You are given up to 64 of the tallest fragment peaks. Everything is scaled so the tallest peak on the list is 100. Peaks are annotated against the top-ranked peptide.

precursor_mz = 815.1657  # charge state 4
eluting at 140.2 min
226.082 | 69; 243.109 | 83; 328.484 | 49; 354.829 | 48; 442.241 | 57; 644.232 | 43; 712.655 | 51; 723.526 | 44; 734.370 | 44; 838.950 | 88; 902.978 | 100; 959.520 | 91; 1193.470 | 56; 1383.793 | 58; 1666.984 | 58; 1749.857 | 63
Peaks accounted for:
902.978	y15++
959.520	y16++
838.950	y14++
243.109	b2
226.082	b2-NH3
442.241	int(AVRD)
Best match: QNPYAC(cam)HENLLLQQETAAVRDELLLYR
How sure: low, 60%

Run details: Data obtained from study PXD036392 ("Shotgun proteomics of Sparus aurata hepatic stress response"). Biological source: Sparus aurata. Enzyme: trypsin. Instrument = Q Exactive.